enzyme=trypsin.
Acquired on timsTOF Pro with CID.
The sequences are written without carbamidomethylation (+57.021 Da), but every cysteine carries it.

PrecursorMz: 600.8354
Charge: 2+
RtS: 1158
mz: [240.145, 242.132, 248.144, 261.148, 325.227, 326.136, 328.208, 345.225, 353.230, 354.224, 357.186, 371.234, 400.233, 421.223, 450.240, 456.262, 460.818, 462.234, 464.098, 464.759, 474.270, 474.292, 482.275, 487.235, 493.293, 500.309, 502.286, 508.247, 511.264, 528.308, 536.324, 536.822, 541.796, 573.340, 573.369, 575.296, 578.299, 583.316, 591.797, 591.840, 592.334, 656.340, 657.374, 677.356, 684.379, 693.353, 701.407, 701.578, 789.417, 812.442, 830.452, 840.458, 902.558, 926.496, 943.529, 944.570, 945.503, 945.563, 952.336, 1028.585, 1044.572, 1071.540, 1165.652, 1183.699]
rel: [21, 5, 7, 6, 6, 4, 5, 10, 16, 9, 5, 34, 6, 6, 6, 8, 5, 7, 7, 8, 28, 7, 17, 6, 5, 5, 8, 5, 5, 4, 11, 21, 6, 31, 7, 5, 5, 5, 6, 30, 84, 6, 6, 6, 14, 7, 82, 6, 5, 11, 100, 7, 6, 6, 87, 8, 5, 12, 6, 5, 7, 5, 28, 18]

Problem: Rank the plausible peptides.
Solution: EKLEQVEVAR
Match confidence: 0.99
Could also be: none close

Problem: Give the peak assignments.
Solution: y3 at 345.225; b3 at 371.234; y4-H2O at 456.262; y4 at 474.270; y9²⁺ at 536.324; y5 at 573.340; parent-H2O²⁺ at 591.840; parent-NH3²⁺ at 592.334; y6-NH3 at 684.379; y6 at 701.407; y7-H2O at 812.442; y7 at 830.452; y8-NH3 at 926.496; y8 at 943.529